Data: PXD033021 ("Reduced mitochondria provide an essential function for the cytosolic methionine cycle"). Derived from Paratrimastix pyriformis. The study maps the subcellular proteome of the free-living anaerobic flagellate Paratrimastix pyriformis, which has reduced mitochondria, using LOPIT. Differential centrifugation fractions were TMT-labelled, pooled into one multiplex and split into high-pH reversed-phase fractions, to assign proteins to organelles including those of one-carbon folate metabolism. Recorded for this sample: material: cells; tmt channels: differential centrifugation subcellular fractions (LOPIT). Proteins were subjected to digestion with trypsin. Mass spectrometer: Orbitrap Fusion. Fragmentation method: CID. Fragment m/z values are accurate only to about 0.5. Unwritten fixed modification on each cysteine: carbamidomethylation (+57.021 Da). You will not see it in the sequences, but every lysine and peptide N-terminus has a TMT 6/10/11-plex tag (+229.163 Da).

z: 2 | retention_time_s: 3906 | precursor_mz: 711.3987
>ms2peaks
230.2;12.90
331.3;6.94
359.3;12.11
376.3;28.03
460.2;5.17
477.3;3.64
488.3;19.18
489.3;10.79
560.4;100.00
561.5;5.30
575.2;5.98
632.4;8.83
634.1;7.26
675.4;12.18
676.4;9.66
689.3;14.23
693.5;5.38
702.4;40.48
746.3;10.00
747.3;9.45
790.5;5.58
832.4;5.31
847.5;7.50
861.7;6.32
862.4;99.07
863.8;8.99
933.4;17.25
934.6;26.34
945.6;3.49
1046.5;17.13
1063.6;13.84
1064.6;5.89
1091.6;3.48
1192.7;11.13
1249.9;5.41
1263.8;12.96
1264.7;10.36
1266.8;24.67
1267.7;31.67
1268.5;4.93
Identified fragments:
376.3  y1
560.4  y3
675.4  y4
847.5  y6
934.6  y7
1063.6  y8
359.3  b1
488.3  b2
575.2  b3
862.4  b6
933.4  b7
1046.5  b8
331.3  a1
460.2  a2
702.4  precursor-H2O(2+)
561.5  y3 M+1
1064.6  y8 M+1
Hits:
* EESTAN[+0.9840]ALK - 0.99
Modifications: deamidation on N6
Calculated monoisotopic mass: 1420.7815 Da
Precursor error: +0.9 ppm
Explained intensity: 65%
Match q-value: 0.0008
Species: Paratrimastix pyriformis
Neutral mass: 1420.783 Da